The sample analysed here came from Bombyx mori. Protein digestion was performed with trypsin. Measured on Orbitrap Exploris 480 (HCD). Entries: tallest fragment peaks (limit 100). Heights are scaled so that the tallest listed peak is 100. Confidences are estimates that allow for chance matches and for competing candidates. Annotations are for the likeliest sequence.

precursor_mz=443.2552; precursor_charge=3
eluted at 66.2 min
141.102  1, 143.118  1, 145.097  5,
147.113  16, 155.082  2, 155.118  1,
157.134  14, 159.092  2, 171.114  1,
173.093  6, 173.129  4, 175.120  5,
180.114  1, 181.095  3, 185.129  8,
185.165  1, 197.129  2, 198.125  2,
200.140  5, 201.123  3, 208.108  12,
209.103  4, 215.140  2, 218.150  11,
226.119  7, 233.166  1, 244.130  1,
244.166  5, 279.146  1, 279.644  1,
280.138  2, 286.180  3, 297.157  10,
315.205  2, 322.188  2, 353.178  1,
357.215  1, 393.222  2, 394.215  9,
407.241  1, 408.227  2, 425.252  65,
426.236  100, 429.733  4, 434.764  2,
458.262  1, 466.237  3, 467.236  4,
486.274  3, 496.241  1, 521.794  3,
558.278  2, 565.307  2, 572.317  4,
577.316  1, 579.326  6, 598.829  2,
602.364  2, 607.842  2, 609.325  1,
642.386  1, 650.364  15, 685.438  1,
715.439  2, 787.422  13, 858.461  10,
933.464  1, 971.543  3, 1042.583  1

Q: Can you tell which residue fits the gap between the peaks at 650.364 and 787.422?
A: The difference is 137.058, which corresponds to histidine (H), residue mass 137.059.

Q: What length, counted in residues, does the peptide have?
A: A total of 12 residues.

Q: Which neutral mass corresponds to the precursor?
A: First m/z − 1.00728, then × 3: 1326.744 Da.

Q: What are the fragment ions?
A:
157.134: a2
175.120: y1
185.129: b2
226.119: ATA-H2O internal
244.130: ATA internal
322.188: LAH internal
357.215: b4
393.222: ALAH internal
394.215: y6^2+
429.733: y7^2+
466.237: y3
486.274: y8^2+
521.794: y9^2+
572.317: y10^2+
579.326: y4
598.829: y11-H2O^2+
607.842: y11^2+
650.364: y5
787.422: y6
858.461: y7
971.543: y8
1042.583: y9

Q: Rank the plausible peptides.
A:
1. LATALAHALYQR (prob. 99%)

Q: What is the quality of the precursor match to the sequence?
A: Calculation gives m/z 443.2542, hence an error of +2.2 ppm.